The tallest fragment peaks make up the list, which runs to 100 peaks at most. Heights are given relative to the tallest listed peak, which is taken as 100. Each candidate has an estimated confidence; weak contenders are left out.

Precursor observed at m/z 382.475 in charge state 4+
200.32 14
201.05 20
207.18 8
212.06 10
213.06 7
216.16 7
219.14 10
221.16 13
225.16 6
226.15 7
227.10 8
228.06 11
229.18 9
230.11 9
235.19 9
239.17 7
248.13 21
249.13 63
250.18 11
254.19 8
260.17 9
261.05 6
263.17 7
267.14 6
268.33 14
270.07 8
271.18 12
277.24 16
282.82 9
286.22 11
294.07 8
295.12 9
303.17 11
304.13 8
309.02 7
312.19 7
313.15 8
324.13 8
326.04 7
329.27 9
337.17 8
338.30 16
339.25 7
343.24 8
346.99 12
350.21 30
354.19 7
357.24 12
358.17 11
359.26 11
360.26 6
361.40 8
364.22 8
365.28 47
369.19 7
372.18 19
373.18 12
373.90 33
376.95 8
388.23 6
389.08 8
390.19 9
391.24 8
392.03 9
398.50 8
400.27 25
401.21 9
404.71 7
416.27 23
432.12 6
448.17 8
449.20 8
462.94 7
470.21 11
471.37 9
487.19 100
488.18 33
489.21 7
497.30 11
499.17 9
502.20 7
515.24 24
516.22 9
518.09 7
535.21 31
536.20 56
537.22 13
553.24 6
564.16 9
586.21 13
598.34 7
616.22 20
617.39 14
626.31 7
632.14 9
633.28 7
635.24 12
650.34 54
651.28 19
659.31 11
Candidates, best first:
- RNEVSQQVAVLKR | 0.90
Elemental formula: C64H115N23O20
Calculated mass: 1525.8689 Da
Explained intensity: 10%
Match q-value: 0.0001
Protein's organism: Bacillus subtilis
Neutral mass: 1525.871 Da
Residues the ladder does not order: R1-N2, S5-Q7, V8-A9, K12-R13
What each peak is: 271.18: b(2); 303.17: y(2); 343.24: y(6)++; 400.27: b(3); 401.21: b(3) 13C; 416.27: y(3); 499.17: b(4); 515.24: y(4); 516.22: y(4) 13C; 586.21: b(5) or y(5)

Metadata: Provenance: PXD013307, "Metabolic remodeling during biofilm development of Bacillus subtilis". The sample is from Bacillus subtilis subsp. subtilis NCIB 3610 = ATCC 6051 = DSM 10. The sample: strain: NCIB 3610; material: pellicle biofilm cells; time: 32 h. Cleaved with trypsin. The data were collected using HCD fragmentation. Low-resolution MS/MS; allow 0.5 m/z on fragment masses.